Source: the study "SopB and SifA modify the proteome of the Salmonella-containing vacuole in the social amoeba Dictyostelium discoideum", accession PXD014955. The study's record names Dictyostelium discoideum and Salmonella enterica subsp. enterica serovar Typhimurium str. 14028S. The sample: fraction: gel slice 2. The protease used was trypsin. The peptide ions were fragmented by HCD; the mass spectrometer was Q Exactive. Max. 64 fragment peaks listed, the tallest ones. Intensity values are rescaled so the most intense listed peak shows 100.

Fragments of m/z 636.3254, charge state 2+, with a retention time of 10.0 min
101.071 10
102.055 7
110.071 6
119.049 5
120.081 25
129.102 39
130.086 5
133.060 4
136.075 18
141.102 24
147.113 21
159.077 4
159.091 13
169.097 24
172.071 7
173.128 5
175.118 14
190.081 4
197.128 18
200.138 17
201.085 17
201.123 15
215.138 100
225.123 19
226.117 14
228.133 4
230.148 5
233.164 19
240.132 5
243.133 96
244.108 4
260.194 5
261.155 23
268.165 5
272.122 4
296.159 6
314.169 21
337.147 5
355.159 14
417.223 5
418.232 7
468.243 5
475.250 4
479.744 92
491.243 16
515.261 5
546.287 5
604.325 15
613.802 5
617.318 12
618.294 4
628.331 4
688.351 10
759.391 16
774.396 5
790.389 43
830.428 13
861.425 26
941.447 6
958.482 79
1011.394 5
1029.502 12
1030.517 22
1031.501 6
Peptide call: ELAPAGELTENK
Probability: 99%
Next best: n/a
Chemical formula: C54H90N14O21 | Backbone bonds with an ion: 8 of 11 | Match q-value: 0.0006 | Organism: Dictyostelium discoideum | Measured neutral mass: 1270.636 Da
Labelled peaks: a2 at 215.138, b2 at 243.133, y9^2 at 479.744, y9 at 958.482, y7 at 790.389, y1-H2O at 129.102, y8 at 861.425, int AP at 169.097, int AP-CO at 141.102, y2 at 261.155, y1 at 147.113, b3 at 314.169, b2-H2O at 225.123, y4 at 491.243, y5 at 604.325, int PAGE at 355.159, int PAG at 226.117, y10 at 1029.502, a1 at 102.055, b3-H2O at 296.159, y9-NH3 at 941.447, int PAGEL at 468.243, int APA at 240.132, y10^2 at 515.261, y1-NH3 at 130.086